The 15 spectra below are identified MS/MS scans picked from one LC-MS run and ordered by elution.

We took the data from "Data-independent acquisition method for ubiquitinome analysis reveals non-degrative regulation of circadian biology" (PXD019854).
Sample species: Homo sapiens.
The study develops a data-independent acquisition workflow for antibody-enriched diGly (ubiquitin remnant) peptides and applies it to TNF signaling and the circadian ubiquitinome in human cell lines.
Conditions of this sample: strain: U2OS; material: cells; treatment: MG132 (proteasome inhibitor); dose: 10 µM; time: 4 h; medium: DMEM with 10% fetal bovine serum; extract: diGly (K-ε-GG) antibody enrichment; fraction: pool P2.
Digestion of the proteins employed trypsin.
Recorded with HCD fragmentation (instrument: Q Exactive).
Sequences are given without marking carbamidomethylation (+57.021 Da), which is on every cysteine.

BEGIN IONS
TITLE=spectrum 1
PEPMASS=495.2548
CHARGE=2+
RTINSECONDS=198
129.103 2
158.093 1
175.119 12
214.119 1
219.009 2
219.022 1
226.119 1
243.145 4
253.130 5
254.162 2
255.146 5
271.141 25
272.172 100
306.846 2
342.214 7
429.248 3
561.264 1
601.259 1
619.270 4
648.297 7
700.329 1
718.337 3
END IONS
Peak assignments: 158.093 -> y(1)-NH3, 175.119 -> y(1), 254.162 -> y(2)-H2O, 255.146 -> y(2)-NH3, 272.172 -> y(2), 342.214 -> b(2), 429.248 -> b(3), 561.264 -> y(5), 648.297 -> y(6), 700.329 -> b(6)-H2O, 718.337 -> b(6)
Candidate sequences: {"VK[GG]SSSDPR": "98%"}
Chemical formula: C39H68N14O16 | Bonds covered: 4 of 7 | Protein's organism: Homo sapiens

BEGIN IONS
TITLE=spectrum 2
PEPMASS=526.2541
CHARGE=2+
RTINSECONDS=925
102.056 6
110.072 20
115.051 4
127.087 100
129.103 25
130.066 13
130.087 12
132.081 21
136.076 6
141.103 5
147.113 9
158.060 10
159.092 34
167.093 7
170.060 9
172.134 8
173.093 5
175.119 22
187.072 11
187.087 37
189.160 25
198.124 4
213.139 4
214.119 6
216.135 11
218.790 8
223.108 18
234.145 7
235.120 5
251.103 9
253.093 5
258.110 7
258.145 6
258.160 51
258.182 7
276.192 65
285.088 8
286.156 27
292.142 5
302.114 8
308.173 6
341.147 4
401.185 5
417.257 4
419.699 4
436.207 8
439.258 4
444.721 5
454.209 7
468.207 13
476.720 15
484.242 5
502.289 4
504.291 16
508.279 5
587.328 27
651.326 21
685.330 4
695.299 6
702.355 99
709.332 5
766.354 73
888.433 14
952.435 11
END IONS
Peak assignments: 159.092 -> W immonium, 175.119 -> y(1), 258.160 -> a(2), 286.156 -> b(2), 401.185 -> b(3), 417.257 -> y(2), 444.721 -> y(6)-CH4SO^2, 468.207 -> y(6)-NH3^2, 476.720 -> y(6)^2, 504.291 -> y(3), 587.328 -> y(4)-CH4SO, 651.326 -> y(4), 702.355 -> y(5)-CH4SO, 766.354 -> y(5), 888.433 -> y(6)-CH4SO, 952.435 -> y(6)
Candidate sequences: {"VWDM[Oxidation]SK[GG]R": "99%"}
Chemical formula: C44H70N14O14S | Bonds covered: 6 of 6 | Protein's organism: Homo sapiens

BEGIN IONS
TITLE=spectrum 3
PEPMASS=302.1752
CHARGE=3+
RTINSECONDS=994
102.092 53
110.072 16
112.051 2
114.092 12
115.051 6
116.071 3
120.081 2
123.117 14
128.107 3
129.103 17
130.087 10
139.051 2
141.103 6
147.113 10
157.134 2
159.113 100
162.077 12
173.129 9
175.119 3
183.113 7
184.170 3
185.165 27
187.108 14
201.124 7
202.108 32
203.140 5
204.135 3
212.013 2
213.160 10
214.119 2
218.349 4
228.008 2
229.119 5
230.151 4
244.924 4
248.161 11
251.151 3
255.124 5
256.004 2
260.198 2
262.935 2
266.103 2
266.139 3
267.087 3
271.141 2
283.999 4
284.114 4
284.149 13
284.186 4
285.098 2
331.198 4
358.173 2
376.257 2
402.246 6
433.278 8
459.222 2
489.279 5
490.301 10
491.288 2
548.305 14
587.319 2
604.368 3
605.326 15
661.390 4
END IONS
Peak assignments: 129.103 -> y(1)-H2O, 130.087 -> y(1)-NH3, 147.113 -> y(1), 187.108 -> y(2)-NH3, 201.124 -> a(2), 204.135 -> y(2), 229.119 -> b(2), 266.139 -> y(5)-NH3^2, 433.278 -> y(4), 548.305 -> y(5)
Candidate sequences: {"IDKDKTGK": "90%"}
Chemical formula: C38H69N11O14 | Bonds covered: 5 of 7 | Protein's organism: Homo sapiens

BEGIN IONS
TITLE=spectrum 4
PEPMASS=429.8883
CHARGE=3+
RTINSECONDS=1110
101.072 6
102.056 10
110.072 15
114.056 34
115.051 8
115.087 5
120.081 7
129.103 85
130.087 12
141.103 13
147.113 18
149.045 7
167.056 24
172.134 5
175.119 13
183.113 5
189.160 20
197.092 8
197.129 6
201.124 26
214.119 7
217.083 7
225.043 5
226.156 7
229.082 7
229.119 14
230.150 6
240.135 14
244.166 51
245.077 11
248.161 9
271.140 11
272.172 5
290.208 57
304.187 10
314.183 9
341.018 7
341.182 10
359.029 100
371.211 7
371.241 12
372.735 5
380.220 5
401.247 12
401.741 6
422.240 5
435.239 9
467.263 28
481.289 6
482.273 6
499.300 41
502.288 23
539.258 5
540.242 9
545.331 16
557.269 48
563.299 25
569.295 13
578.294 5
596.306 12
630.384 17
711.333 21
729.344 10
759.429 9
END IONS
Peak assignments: 101.072 -> Q immonium, 102.056 -> E immonium, 175.119 -> y(1), 314.183 -> b(2), 371.241 -> y(3)-CH4SO, 435.239 -> y(3), 499.300 -> y(4)-CH4SO, 539.258 -> b(4)-H2O, 540.242 -> b(4)-NH3, 557.269 -> b(4), 563.299 -> y(4)
Candidate sequences: {"K[GG]AENPAQLM[Oxidation]R": "90%"}
Chemical formula: C52H90N18O18S | Bonds covered: 5 of 9 | Protein's organism: Homo sapiens

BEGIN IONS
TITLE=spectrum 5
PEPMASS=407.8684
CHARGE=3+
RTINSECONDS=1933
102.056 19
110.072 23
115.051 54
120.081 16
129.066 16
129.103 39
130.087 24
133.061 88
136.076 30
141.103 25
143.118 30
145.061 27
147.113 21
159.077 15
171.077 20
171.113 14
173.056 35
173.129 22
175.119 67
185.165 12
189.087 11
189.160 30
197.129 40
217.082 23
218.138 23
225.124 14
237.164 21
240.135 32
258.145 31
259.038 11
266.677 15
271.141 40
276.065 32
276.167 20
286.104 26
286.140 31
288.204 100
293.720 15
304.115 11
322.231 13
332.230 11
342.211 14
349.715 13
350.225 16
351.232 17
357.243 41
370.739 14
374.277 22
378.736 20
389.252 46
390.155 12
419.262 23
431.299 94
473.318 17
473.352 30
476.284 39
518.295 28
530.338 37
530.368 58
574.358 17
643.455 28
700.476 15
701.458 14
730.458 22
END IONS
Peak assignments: 175.119 -> y(1), 276.065 -> b(2), 288.204 -> y(2), 530.338 -> y(3), 730.458 -> y(5)
Candidate sequences: {"DCTDSLK[GG]LR": "90%"}
Chemical formula: C48H84N16O19S | Bonds covered: 5 of 8 | Protein's organism: Homo sapiens

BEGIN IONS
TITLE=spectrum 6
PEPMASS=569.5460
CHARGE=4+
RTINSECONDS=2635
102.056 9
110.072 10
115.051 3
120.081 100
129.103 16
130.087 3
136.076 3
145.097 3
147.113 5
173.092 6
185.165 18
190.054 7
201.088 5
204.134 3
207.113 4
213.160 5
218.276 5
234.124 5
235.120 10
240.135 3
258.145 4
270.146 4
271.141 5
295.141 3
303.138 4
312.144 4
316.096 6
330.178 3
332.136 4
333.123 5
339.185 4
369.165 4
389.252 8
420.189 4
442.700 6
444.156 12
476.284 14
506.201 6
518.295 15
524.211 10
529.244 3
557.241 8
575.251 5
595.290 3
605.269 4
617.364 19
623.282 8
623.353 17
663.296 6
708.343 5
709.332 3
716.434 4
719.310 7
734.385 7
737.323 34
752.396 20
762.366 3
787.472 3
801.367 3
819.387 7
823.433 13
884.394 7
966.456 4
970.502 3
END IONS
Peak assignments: 102.056 -> a(1), 129.103 -> y(1)-H2O, 130.087 -> y(1)-NH3, 147.113 -> y(1), 258.145 -> y(2)-H2O, 316.096 -> b(3)-H2O, 444.156 -> b(4)-H2O, 518.295 -> y(3), 557.241 -> b(5)-H2O, 575.251 -> b(5), 617.364 -> y(4), 716.434 -> y(5), 787.472 -> y(6)
Candidate sequences: {"EGM[Oxidation]QLISEKPETEAVVK[GG]EK": "90%"}
Chemical formula: C96H163N25O36S | Bonds covered: 6 of 18 | Protein's organism: Homo sapiens

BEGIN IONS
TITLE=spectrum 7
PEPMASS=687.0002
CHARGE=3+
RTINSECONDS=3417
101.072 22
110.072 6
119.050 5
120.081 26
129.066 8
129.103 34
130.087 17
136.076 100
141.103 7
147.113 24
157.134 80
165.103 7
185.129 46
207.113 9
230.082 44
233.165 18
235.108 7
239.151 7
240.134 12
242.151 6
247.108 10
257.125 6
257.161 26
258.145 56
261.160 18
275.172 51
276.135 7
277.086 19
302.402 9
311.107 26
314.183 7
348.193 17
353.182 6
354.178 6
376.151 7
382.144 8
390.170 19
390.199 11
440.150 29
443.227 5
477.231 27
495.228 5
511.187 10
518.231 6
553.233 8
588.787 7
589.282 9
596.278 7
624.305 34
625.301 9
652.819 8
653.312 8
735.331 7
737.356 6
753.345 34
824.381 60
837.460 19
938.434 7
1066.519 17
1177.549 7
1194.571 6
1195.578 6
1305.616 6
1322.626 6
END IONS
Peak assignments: 101.072 -> Q immonium, 120.081 -> F immonium, 129.103 -> y(1)-H2O, 130.087 -> y(1)-NH3, 136.076 -> Y immonium, 147.113 -> y(1), 157.134 -> a(2), 185.129 -> b(2), 207.113 -> int AY-CO, 235.108 -> int AY, 242.151 -> int LQ, 257.125 -> int QQ, 257.161 -> y(2)-H2O, 258.145 -> y(2)-NH3, 275.172 -> y(2), 277.086 -> int M[Oxidation]E, 311.107 -> int YM[Oxidation], 314.183 -> int K[GG]A, 348.193 -> b(3), 382.144 -> int AYM[Oxidation], 390.170 -> int M[Oxidation]EL, 390.199 -> y(3), 440.150 -> int YM[Oxidation]E, 443.227 -> int K[GG]AE, 477.231 -> y(4), 495.228 -> b(4), 511.187 -> int AYM[Oxidation]E, 518.231 -> int M[Oxidation]ELQ, 553.233 -> int YM[Oxidation]EL, 588.787 -> y(9)-H2O^2, 589.282 -> y(9)-NH3^2, 624.305 -> y(5), 652.819 -> y(10)-H2O^2, 653.312 -> y(10)-NH3^2, 735.331 -> y(6)-H2O, 737.356 -> b(6), 753.345 -> y(6), 824.381 -> y(7), 1066.519 -> y(8), 1177.549 -> y(9)-NH3, 1194.571 -> y(9), 1195.578 -> y(9) 13C, 1305.616 -> y(10)-NH3, 1322.626 -> y(10)
Candidate sequences: {"LAYM[Oxidation]ELQQK[GG]AEFSDQK": "99%"}
Chemical formula: C89H139N23O31S | Bonds covered: 13 of 15 | Protein's organism: Homo sapiens

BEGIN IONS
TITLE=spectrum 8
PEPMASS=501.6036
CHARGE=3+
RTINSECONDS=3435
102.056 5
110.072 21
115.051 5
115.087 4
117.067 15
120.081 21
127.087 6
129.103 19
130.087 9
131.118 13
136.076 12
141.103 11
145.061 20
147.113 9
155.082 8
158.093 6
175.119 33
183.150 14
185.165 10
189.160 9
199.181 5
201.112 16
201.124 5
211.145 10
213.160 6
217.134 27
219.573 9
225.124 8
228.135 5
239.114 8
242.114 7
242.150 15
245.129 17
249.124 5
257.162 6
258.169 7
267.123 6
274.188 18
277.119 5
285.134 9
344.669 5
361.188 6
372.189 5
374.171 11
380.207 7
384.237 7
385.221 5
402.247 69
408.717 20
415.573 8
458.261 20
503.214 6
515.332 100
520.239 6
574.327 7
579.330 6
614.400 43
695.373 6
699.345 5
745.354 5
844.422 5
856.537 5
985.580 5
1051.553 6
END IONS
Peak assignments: 102.056 -> E immonium, 117.067 -> a(2), 120.081 -> F immonium, 127.087 -> int GP-CO, 145.061 -> b(2), 155.082 -> int GP, 158.093 -> y(1)-NH3, 175.119 -> y(1), 185.165 -> int VI-CO, 213.160 -> int VI, 217.134 -> int PF-CO, 228.135 -> int QV, 242.114 -> b(3), 242.150 -> int IQ, 245.129 -> int PF, 249.124 -> int FE-CO, 257.162 -> y(2)-NH3, 258.169 -> y(4)^2, 274.188 -> y(2), 277.119 -> int FE, 372.189 -> int EK[GG], 374.171 -> int PFE, 384.237 -> y(3)-H2O, 385.221 -> y(3)-NH3, 402.247 -> y(3), 503.214 -> int PFEE, 515.332 -> y(4), 614.400 -> y(5), 745.354 -> int PFEEK[GG], 844.422 -> int PFEEK[GG]V, 856.537 -> y(6), 985.580 -> y(7)
Candidate sequences: {"SGPFEEK[GG]VIQVR": "99%"}
Chemical formula: C66H107N19O21 | Bonds covered: 9 of 11 | Protein's organism: Homo sapiens

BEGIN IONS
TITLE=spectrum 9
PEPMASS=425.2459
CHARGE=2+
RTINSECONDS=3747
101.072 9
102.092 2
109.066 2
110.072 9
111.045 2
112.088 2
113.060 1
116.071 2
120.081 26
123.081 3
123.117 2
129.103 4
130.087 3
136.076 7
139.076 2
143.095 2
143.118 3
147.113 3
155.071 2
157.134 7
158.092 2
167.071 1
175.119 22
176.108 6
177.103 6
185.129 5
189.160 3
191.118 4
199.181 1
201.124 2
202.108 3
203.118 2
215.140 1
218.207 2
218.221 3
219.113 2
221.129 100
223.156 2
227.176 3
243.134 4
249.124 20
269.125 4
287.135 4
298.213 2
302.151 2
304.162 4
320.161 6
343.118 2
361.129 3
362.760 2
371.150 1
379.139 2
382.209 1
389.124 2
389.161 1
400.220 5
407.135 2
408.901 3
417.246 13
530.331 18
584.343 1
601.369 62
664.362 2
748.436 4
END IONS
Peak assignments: 112.088 -> R-NH3 immonium, 120.081 -> F immonium, 157.134 -> int AI-CO, 158.092 -> y(1)-NH3, 175.119 -> y(1), 185.129 -> int AI, 191.118 -> int FA-CO, 199.181 -> int IL-CO, 215.140 -> int LE-CO, 219.113 -> int FA, 221.129 -> a(2), 227.176 -> int IL, 243.134 -> int LE, 249.124 -> b(2), 287.135 -> y(2)-NH3, 298.213 -> int AIL, 302.151 -> b(3)-H2O, 304.162 -> y(2), 320.161 -> b(3), 400.220 -> y(3)-NH3, 417.246 -> y(3), 530.331 -> y(4), 584.343 -> y(5)-NH3, 601.369 -> y(5), 748.436 -> y(6)
Candidate sequences: {"TFAILER": "99%"}
Chemical formula: C39H64N10O11 | Bonds covered: 6 of 6 | Protein's organism: Homo sapiens

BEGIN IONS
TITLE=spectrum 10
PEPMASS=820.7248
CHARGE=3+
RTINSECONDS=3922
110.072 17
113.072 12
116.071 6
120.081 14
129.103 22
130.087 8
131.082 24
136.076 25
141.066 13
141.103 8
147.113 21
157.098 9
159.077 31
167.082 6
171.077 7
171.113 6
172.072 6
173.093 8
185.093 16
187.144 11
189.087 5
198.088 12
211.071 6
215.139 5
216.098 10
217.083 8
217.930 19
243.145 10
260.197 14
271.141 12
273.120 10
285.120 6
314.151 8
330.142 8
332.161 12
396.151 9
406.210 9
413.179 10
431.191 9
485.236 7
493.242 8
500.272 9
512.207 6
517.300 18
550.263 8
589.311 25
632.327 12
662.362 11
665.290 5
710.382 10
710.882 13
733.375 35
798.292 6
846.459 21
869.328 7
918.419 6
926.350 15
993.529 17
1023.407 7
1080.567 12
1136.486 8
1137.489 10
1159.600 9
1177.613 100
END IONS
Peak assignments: 120.081 -> F immonium, 129.103 -> y(1)-H2O, 130.087 -> y(1)-NH3, 131.082 -> a(2), 136.076 -> Y immonium, 141.066 -> b(2)-H2O, 147.113 -> y(1), 157.098 -> int PS-CO, 159.077 -> b(2), 167.082 -> int PS-H2O, 171.077 -> int TS-H2O, 172.072 -> int GN, 185.093 -> int PS, 187.144 -> int LT-CO, 189.087 -> int TS, 198.088 -> b(3)-H2O, 215.139 -> int LT, 216.098 -> b(3), 217.083 -> int TD, 260.197 -> y(2), 273.120 -> int TGN, 314.151 -> int PSF-H2O, 330.142 -> b(4), 332.161 -> int PSF, 406.210 -> int YK[GG], 413.179 -> b(5)-H2O, 431.191 -> b(5), 493.242 -> int SYK[GG], 500.272 -> y(4)-NH3, 517.300 -> y(4), 550.263 -> int GSYK[GG], 589.311 -> y(10)^2, 632.327 -> y(5), 710.382 -> y(11)^2, 710.882 -> y(11)^2 13C, 733.375 -> y(6), 846.459 -> y(7), 993.529 -> y(8), 1023.407 -> b(11)-H2O, 1080.567 -> y(9), 1159.600 -> y(10)-H2O, 1177.613 -> y(10)
Candidate sequences: {"GTGNTSTDGSYK[GG]PSFLTDQELK": "99%"}
Chemical formula: C104H162N28O41 | Bonds covered: 14 of 21 | Protein's organism: Homo sapiens

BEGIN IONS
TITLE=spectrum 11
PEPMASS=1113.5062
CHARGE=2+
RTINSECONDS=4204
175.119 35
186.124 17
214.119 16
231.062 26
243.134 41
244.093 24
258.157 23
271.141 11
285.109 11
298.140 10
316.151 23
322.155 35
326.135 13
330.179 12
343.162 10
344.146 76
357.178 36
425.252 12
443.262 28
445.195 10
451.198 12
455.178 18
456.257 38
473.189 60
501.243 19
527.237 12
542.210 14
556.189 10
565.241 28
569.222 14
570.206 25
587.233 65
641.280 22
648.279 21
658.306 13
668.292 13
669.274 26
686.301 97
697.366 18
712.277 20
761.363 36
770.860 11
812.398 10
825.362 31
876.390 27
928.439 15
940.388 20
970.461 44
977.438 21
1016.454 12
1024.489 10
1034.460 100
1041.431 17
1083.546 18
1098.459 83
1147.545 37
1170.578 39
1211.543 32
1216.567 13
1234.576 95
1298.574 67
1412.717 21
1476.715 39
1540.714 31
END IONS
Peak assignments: 175.119 -> y(1), 186.124 -> int NV-CO, 214.119 -> int NV, 231.062 -> b(2), 243.134 -> int LE, 244.093 -> int EN, 258.157 -> y(2)-CH4SO, 316.151 -> a(3), 322.155 -> y(2), 326.135 -> b(3)-H2O, 330.179 -> int K[GG]S, 343.162 -> int ENV, 344.146 -> b(3), 357.178 -> int LEN, 425.252 -> int K[GG]SL-H2O, 443.262 -> int K[GG]SL, 445.195 -> a(4), 451.198 -> y(3), 455.178 -> b(4)-H2O, 456.257 -> int NVK[GG], 473.189 -> b(4), 501.243 -> y(4)-CH4SO, 565.241 -> y(4), 569.222 -> b(5)-H2O, 570.206 -> b(5)-NH3, 587.233 -> b(5), 641.280 -> y(11)-NH3^2, 648.279 -> y(5)-CH4SO, 658.306 -> a(6), 668.292 -> b(6)-H2O, 669.274 -> b(6)-NH3, 686.301 -> b(6), 712.277 -> y(5), 761.363 -> y(6)-CH4SO, 770.860 -> y(12)^2, 825.362 -> y(6), 876.390 -> y(7)-CH4SO, 928.439 -> b(7), 940.388 -> y(7), 977.438 -> y(8)-CH4SO, 1034.460 -> y(9)-CH4SO, 1041.431 -> y(8), 1098.459 -> y(9), 1147.545 -> y(10)-CH4SO, 1211.543 -> y(10), 1234.576 -> y(11)-CH4SO, 1298.574 -> y(11), 1476.715 -> y(12)-CH4SO, 1540.714 -> y(12)
Candidate sequences: {"DDLENVK[GG]SLGTDLM[Oxidation]NEM[Oxidation]R": "99%"}
Chemical formula: C88H148N26O37S2 | Bonds covered: 16 of 17 | Protein's organism: Homo sapiens

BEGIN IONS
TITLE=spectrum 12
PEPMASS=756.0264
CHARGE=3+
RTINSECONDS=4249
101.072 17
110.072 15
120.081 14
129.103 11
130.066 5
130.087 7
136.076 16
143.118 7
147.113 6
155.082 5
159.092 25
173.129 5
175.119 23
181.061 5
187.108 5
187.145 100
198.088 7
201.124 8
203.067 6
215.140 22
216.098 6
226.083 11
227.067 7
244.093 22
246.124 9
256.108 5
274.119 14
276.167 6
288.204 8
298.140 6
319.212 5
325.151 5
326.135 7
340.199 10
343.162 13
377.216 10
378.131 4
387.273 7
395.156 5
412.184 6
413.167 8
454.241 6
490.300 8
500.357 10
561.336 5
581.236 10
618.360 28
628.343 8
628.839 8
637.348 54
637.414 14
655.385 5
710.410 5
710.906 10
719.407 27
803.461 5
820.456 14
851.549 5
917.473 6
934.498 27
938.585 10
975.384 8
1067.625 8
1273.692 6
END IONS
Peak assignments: 101.072 -> a(1), 120.081 -> F immonium, 159.092 -> W immonium, 175.119 -> y(1), 187.108 -> int VS, 187.145 -> int LT-CO, 215.140 -> int LT, 216.098 -> a(2), 226.083 -> b(2)-H2O, 227.067 -> b(2)-NH3, 244.093 -> b(2), 246.124 -> int SW-CO, 256.108 -> int SW-H2O, 274.119 -> int SW, 276.167 -> y(2), 325.151 -> b(3)-H2O, 326.135 -> b(3)-NH3, 340.199 -> int PK[GG], 343.162 -> b(3), 377.216 -> y(3), 378.131 -> int FDD, 412.184 -> b(4)-H2O, 413.167 -> b(4)-NH3, 454.241 -> int PK[GG]N, 490.300 -> y(4), 561.336 -> y(5), 618.360 -> y(6), 628.343 -> y(11)-H2O^2, 628.839 -> y(11)-NH3^2, 637.348 -> y(11)^2, 719.407 -> y(7), 820.456 -> y(8), 917.473 -> y(9)-NH3, 934.498 -> y(9), 975.384 -> b(8)-H2O, 1273.692 -> y(11)
Candidate sequences: {"QDVSWFDDPK[GG]NTTGALTTR": "90%"}
Chemical formula: C97H148N28O35 | Bonds covered: 12 of 18 | Protein's organism: Homo sapiens

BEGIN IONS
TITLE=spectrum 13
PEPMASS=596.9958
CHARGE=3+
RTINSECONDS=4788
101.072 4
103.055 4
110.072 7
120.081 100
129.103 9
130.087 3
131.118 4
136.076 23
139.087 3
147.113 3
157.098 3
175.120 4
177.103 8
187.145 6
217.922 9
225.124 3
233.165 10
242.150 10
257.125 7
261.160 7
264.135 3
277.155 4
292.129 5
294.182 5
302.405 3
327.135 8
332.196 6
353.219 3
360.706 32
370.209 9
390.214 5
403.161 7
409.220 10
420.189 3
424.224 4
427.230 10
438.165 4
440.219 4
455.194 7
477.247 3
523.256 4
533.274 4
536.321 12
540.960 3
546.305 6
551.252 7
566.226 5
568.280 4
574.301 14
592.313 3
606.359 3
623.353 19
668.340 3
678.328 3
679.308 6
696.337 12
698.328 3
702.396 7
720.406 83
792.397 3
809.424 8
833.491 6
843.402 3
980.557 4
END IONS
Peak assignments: 101.072 -> Q immonium, 120.081 -> F immonium, 129.103 -> y(1)-H2O, 130.087 -> y(1)-NH3, 136.076 -> Y immonium, 147.113 -> y(1), 225.124 -> b(2)-NH3, 233.165 -> int IF-CO, 242.150 -> b(2), 257.125 -> int QQ, 261.160 -> int IF, 264.135 -> int QY-CO, 277.155 -> y(2)-NH3, 292.129 -> int QY, 294.182 -> y(2), 327.135 -> int YY, 360.706 -> y(5)^2, 370.209 -> b(3), 390.214 -> int K[GG]F, 409.220 -> int PSK[GG]-H2O, 420.189 -> int QQY, 424.224 -> int YIF, 427.230 -> int PSK[GG], 440.219 -> int YYI, 455.194 -> int QYY, 477.247 -> int SK[GG]F, 533.274 -> b(4), 536.321 -> y(3), 568.280 -> int QYYI, 574.301 -> int PSK[GG]F, 623.353 -> y(4), 668.340 -> a(5), 678.328 -> b(5)-H2O, 679.308 -> b(5)-NH3, 696.337 -> b(5), 702.396 -> y(5)-H2O, 720.406 -> y(5), 792.397 -> b(6)-NH3, 809.424 -> b(6), 833.491 -> y(6), 980.557 -> y(7)
Candidate sequences: {"LQQYYIFIPSK[GG]FK": "99%"}
Chemical formula: C88H129N19O21 | Bonds covered: 11 of 12 | Protein's organism: Homo sapiens

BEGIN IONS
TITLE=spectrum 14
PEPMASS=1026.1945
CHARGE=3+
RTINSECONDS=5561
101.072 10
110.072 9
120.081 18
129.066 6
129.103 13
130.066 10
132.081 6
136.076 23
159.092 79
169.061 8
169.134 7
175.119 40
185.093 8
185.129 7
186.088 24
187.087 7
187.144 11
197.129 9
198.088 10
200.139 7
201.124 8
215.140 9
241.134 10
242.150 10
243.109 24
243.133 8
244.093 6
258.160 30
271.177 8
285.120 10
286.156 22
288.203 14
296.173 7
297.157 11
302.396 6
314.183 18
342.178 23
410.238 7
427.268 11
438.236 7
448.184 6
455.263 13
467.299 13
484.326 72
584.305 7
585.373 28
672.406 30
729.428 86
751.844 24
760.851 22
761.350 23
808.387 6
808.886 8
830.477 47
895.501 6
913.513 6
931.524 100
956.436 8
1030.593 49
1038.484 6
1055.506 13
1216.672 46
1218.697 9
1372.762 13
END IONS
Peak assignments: 101.072 -> Q immonium, 129.066 -> int AG, 136.076 -> Y immonium, 159.092 -> W immonium, 169.061 -> b(2)-NH3, 169.134 -> int PV-CO, 175.119 -> y(1), 185.129 -> int LA, 186.088 -> b(2), 187.144 -> int TL-CO, 197.129 -> int PV, 201.124 -> int VT, 215.140 -> int TL, 242.150 -> int LAG, 243.109 -> b(3), 243.133 -> int IE, 244.093 -> int EN, 258.160 -> int VW-CO, 271.177 -> y(2)-NH3, 286.156 -> int VW, 288.203 -> y(2), 314.183 -> a(4), 342.178 -> b(4), 427.268 -> a(5), 438.236 -> b(5)-NH3, 455.263 -> b(5), 467.299 -> y(4)-NH3, 484.326 -> y(4), 584.305 -> b(6), 585.373 -> y(5), 672.406 -> y(6), 729.428 -> y(7), 830.477 -> y(8), 913.513 -> y(9)-H2O, 931.524 -> y(9), 956.436 -> b(9), 1030.593 -> y(10), 1038.484 -> b(10)-NH3, 1055.506 -> b(10), 1216.672 -> y(11), 1372.762 -> y(13)
Candidate sequences: {"GQGVIEENEVYSNTLAGVWVTTGSTPVLR": "99%"}
Chemical formula: C135H214N36O46 | Bonds covered: 18 of 28 | Protein's organism: Homo sapiens

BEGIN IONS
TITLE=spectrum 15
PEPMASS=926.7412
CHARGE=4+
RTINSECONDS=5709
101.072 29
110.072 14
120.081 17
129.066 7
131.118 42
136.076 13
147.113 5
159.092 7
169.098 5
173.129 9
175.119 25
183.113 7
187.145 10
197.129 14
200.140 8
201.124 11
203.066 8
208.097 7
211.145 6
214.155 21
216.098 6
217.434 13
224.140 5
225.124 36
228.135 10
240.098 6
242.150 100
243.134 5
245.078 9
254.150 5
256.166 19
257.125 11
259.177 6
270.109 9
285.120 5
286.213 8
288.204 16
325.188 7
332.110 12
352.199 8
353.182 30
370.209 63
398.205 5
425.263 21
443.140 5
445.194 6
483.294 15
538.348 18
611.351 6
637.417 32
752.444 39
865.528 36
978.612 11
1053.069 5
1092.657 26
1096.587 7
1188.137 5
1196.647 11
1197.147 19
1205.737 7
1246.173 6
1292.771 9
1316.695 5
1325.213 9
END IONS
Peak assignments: 101.072 -> Q immonium, 110.072 -> H immonium, 136.076 -> Y immonium, 173.129 -> int LS-CO, 175.119 -> y(1), 183.113 -> int LS-H2O, 200.140 -> int IN-CO, 201.124 -> int LS, 203.066 -> int SD, 214.155 -> a(2), 216.098 -> int QS, 224.140 -> b(2)-H2O, 225.124 -> b(2)-NH3, 228.135 -> int IN, 242.150 -> b(2), 243.134 -> int EL, 245.078 -> int DE, 257.125 -> int QQ, 288.204 -> y(2), 332.110 -> int SDE, 352.199 -> b(3)-H2O, 353.182 -> b(3)-NH3, 370.209 -> b(3), 425.263 -> y(3), 445.194 -> int SDEL, 483.294 -> b(4), 538.348 -> y(4), 611.351 -> b(5), 637.417 -> y(5), 752.444 -> y(6), 865.528 -> y(7), 978.612 -> y(8), 1053.069 -> y(18)^2, 1092.657 -> y(9), 1096.587 -> y(19)^2, 1188.137 -> y(21)-NH3^2, 1196.647 -> y(21)^2, 1197.147 -> y(21)^2 13C, 1205.737 -> y(10), 1246.173 -> y(22)^2, 1292.771 -> y(11), 1316.695 -> y(24)-NH3^2, 1325.213 -> y(24)^2
Candidate sequences: {"LQQLQSDELSAVTVSGHVYNNQSINLLDVLHIR": "99%"}
Chemical formula: C161H263N47O53 | Bonds covered: 20 of 32 | Protein's organism: Homo sapiens